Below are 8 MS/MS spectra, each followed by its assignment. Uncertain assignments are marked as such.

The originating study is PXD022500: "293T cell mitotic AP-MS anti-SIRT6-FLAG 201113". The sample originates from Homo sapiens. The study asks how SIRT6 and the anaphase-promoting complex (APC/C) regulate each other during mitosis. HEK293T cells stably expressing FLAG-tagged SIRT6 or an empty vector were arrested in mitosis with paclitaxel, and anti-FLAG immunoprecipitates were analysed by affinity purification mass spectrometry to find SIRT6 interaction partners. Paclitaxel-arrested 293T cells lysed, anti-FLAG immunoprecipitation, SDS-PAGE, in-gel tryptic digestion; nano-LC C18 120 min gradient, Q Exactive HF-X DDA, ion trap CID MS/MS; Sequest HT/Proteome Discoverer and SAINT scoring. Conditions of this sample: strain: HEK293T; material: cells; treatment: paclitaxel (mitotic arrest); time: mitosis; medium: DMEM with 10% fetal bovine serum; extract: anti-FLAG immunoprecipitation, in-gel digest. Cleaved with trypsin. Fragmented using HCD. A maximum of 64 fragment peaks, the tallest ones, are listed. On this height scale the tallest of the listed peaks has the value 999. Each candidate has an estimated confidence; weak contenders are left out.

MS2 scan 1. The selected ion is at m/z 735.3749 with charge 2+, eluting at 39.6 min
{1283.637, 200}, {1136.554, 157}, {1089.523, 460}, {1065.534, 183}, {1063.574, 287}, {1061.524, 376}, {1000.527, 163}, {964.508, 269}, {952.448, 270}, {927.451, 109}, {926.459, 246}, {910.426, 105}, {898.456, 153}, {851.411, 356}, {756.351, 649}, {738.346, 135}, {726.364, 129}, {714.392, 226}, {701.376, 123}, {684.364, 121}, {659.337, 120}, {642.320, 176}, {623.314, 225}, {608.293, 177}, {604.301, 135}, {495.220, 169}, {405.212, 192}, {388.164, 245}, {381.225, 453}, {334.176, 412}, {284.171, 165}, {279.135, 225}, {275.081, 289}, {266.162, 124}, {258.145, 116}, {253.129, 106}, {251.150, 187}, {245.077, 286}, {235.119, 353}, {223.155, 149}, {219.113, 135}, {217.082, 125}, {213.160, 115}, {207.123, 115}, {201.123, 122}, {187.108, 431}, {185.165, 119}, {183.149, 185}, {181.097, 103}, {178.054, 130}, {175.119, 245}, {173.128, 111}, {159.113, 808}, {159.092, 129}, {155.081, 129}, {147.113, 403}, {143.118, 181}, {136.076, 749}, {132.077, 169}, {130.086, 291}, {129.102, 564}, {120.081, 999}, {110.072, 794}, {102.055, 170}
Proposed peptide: (+57.02)-IYALNENVSSFR
Certainty: unlikely, 35%
Other possibilities: another sequence or form (likely, 65%)
Ions assigned:
m/z 102.055: immonium E
m/z 120.081: immonium F
m/z 136.076: immonium Y
m/z 143.118: a1
m/z 175.119: y1
m/z 334.176: b2
m/z 405.212: b3
m/z 726.364: precursor-H2O++
m/z 952.448: y8
m/z 1061.524: b9
m/z 1065.534: y9

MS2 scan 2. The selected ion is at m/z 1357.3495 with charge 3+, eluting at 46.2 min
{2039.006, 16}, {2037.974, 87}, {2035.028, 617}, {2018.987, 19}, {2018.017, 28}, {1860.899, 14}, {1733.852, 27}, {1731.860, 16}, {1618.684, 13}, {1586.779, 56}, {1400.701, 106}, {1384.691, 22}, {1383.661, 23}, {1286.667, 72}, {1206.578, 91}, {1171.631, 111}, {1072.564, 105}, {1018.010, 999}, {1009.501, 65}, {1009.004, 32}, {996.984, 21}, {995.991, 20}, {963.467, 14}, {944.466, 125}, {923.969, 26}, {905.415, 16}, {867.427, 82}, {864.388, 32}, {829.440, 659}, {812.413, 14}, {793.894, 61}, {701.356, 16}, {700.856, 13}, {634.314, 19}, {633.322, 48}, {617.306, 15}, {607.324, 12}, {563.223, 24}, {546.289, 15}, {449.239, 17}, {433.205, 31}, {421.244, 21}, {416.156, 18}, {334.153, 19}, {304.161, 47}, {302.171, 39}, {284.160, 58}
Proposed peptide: unknown

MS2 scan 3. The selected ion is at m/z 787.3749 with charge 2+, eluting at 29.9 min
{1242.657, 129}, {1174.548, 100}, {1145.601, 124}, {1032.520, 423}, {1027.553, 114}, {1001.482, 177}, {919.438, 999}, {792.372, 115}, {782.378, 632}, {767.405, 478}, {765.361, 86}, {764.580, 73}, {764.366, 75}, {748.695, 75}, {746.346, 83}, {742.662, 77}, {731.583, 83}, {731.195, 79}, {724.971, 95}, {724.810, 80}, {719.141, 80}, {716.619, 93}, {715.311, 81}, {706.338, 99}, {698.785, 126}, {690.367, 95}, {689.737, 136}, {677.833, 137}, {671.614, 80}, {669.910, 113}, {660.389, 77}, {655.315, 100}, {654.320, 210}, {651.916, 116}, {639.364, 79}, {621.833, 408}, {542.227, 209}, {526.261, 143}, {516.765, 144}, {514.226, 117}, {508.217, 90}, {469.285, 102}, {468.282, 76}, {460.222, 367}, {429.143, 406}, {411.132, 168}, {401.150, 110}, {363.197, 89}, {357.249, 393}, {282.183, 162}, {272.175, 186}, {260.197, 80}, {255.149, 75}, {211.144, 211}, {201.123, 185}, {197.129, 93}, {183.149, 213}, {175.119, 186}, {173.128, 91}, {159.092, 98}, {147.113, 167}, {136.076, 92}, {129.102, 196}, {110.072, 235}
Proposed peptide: C(+39.99)STPLLHQQYTSR
Certainty: likely, 70%
Other possibilities: another sequence or form (unlikely, 30%)
Ions assigned:
m/z 110.072: immonium H
m/z 136.076: immonium Y
m/z 175.119: y1
m/z 183.149: internal PL-CO
m/z 211.144: internal PL
m/z 363.197: y3
m/z 401.150: a4
m/z 411.132: b4-H2O
m/z 429.143: b4
m/z 460.222: y7++
m/z 516.765: y8++
m/z 526.261: y4
m/z 542.227: b5
m/z 621.833: y10++
m/z 654.320: y5
m/z 655.315: b6
m/z 764.366: y6-H2O
m/z 782.378: y6
m/z 792.372: b7
m/z 919.438: y7
m/z 1032.520: y8
m/z 1145.601: y9
m/z 1242.657: y10

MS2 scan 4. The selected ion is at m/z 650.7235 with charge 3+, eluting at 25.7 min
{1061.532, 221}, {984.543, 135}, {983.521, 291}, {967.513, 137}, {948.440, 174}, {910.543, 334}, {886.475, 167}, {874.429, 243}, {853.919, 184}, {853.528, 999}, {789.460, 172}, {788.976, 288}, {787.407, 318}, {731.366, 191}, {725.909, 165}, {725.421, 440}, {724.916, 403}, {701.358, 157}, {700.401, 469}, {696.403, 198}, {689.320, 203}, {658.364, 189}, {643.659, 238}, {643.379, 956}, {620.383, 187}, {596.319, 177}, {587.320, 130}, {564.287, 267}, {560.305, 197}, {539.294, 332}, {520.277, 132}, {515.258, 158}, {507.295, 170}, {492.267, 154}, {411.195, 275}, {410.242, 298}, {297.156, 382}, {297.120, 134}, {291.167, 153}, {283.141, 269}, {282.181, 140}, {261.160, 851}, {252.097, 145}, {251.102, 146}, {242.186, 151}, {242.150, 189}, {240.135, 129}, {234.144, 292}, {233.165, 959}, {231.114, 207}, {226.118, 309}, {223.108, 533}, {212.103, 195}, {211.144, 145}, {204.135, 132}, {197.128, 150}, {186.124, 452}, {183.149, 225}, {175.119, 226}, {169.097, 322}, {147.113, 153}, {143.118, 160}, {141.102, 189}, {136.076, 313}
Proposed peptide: IFIKPNAQKPLPQALSK(+57.02)
Certainty: unlikely, 25%
Other possibilities: IFIKPNAQK(+57.02)PLPQALSK (unlikely, 10%); another sequence or form (likely, 65%)
These differ only in where the modification sits.
Ions assigned for the first candidate:
m/z 186.124: y1-H2O
m/z 204.135: y1
m/z 233.165: a2
m/z 261.160: b2
m/z 283.141: internal PNA
m/z 291.167: y2
m/z 297.156: internal PQA
m/z 410.242: internal LPQA
m/z 507.295: internal PLPQA
m/z 539.294: internal PNAQK
m/z 696.403: b6-NH3
m/z 700.401: y6
m/z 724.916: y13++
m/z 725.421: y13++ iso1
m/z 910.543: y8

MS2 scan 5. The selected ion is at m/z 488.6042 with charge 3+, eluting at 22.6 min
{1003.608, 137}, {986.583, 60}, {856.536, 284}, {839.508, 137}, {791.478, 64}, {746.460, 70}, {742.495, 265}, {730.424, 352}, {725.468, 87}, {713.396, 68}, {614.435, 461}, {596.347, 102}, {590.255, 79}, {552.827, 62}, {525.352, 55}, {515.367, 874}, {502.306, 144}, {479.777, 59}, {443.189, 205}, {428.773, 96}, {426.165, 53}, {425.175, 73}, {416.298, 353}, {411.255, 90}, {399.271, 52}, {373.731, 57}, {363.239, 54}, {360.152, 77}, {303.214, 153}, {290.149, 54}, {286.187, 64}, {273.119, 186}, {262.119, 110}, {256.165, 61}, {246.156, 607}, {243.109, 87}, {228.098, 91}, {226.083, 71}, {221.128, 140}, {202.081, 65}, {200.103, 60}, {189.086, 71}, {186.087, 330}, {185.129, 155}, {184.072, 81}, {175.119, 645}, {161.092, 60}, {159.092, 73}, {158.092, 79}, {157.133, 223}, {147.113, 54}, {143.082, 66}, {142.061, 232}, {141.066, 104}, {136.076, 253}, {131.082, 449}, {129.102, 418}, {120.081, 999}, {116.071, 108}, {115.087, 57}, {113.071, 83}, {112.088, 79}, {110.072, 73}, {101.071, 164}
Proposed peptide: (+57.02)-TNSTFNQVVLKR
Certainty: likely, 70%
Other possibilities: another sequence or form (unlikely, 30%)
Ions assigned:
m/z 101.071: immonium Q
m/z 112.088: immonium R-NH3
m/z 120.081: immonium F
m/z 131.082: a1
m/z 158.092: y1-NH3
m/z 161.092: internal ST-CO
m/z 175.119: y1
m/z 184.072: internal NS-H2O
m/z 189.086: internal ST
m/z 202.081: internal NS
m/z 243.109: internal NQ
m/z 262.119: internal FN
m/z 273.119: b2
m/z 286.187: y2-NH3
m/z 303.214: y2
m/z 360.152: b3
m/z 363.239: y6-NH3++
m/z 399.271: y3-NH3
m/z 416.298: y3
m/z 428.773: y7++
m/z 443.189: b4-H2O
m/z 502.306: y8++
m/z 515.367: y4
m/z 552.827: y9++
m/z 590.255: b5-H2O
m/z 596.347: y10++
m/z 614.435: y5
m/z 725.468: y6-NH3
m/z 742.495: y6
m/z 839.508: y7-NH3
m/z 856.536: y7
m/z 986.583: y8-NH3
m/z 1003.608: y8

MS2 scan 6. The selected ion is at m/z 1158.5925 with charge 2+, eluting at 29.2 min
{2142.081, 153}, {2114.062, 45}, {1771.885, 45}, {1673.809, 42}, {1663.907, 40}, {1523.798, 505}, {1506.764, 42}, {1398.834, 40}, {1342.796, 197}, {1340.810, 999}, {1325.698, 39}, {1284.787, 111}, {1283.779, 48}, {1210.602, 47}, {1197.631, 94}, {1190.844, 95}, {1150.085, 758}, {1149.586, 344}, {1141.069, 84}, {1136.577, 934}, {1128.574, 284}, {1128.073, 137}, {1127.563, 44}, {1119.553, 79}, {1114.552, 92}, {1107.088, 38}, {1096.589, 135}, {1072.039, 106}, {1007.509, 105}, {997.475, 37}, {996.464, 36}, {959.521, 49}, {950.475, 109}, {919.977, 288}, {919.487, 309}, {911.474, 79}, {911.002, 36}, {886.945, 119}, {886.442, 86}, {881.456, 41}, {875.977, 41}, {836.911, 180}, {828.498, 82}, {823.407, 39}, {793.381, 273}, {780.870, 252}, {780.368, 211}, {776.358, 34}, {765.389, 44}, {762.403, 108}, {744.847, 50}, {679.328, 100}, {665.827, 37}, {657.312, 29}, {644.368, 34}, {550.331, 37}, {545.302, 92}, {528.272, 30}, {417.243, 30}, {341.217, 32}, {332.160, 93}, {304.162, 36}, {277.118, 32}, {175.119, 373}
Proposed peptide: TTFESARPTQTHMALVQLER
Certainty: confident, 99%
Ions assigned:
m/z 175.119: y1
m/z 277.118: internal FE
m/z 304.162: y2
m/z 332.160: b3-H2O
m/z 341.217: internal LVQ
m/z 417.243: y3
m/z 528.272: y4-NH3
m/z 545.302: y4
m/z 644.368: y5
m/z 679.328: b12++
m/z 744.847: b13++
m/z 762.403: y13++
m/z 765.389: a7
m/z 776.358: b7-NH3
m/z 780.368: b14++
m/z 780.870: b14++ iso1
m/z 793.381: b7
m/z 828.498: y7
m/z 836.911: b15++
m/z 875.977: y15++
m/z 886.442: b16++
m/z 886.945: b16++ iso1
m/z 919.487: y16++
m/z 950.475: b17++
m/z 959.521: y8
m/z 1096.589: y9
m/z 1119.553: b10
m/z 1149.586: precursor-H2O++
m/z 1150.085: precursor-NH3++
m/z 1197.631: y10
m/z 1325.698: y11
m/z 1506.764: y13-NH3
m/z 1523.798: y13
m/z 1771.885: b16
m/z 2114.062: y18
m/z 2142.081: b19

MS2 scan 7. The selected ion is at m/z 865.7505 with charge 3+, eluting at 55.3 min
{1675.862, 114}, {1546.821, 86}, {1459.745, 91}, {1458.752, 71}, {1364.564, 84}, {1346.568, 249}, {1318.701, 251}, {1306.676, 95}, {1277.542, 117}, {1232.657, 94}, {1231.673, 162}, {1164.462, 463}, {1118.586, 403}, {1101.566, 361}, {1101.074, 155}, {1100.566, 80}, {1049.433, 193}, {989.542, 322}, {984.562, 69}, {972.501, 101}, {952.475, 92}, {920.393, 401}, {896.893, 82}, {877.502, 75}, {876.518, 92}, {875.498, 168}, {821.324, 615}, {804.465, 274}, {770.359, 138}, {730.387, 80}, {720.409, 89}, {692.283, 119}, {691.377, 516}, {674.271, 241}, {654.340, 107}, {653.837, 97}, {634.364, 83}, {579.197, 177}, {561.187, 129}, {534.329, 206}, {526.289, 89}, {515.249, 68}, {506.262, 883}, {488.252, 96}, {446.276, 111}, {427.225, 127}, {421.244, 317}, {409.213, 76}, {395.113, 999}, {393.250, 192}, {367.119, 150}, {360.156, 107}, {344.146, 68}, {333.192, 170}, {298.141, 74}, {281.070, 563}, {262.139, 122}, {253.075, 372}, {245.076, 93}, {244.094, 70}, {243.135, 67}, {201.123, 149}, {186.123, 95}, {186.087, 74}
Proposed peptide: C(+39.99)HNPSLEVEDLSLENAIGKPFDK
Certainty: likely, 75%
Other possibilities: another sequence or form (unlikely, 25%)
Ions assigned:
m/z 186.087: internal NA
m/z 186.123: internal GK
m/z 201.123: internal SL
m/z 243.135: internal LE
m/z 244.094: internal EN
m/z 245.076: internal ED
m/z 253.075: a2
m/z 262.139: y2
m/z 281.070: b2
m/z 344.146: internal VED
m/z 360.156: internal PFD
m/z 367.119: a3
m/z 395.113: b3
m/z 409.213: y3
m/z 488.252: y4-H2O
m/z 506.262: y4
m/z 526.289: internal PSLEV
m/z 561.187: b5-H2O
m/z 579.197: b5
m/z 634.364: y5
m/z 674.271: b6-H2O
m/z 691.377: y6
m/z 692.283: b6
m/z 804.465: y7
m/z 821.324: b7
m/z 875.498: y8
m/z 920.393: b8
m/z 952.475: y17++
m/z 989.542: y9
m/z 1049.433: b9
m/z 1100.566: y10-H2O
m/z 1101.074: y20++
m/z 1101.566: y10-NH3
m/z 1118.586: y10
m/z 1164.462: b10
m/z 1231.673: y11
m/z 1277.542: b11
m/z 1318.701: y12
m/z 1346.568: b12-H2O
m/z 1364.564: b12
m/z 1546.821: y14
m/z 1675.862: y15

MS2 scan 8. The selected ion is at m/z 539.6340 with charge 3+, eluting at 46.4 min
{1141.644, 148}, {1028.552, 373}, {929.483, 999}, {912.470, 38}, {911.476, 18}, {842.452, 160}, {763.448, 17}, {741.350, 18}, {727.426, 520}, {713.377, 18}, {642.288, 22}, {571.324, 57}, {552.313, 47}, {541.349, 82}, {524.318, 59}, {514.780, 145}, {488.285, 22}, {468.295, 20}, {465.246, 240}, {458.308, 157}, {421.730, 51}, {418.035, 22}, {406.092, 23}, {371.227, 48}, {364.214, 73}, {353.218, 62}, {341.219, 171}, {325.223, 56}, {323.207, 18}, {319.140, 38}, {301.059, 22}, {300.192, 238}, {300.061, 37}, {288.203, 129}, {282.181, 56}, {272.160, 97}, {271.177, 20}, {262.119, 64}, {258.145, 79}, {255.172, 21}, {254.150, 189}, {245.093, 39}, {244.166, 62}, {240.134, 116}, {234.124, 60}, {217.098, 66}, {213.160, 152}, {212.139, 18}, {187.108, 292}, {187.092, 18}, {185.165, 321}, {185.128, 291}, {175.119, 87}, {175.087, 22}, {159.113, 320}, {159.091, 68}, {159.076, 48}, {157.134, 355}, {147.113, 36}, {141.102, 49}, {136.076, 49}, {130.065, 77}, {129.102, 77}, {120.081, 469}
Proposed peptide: unidentified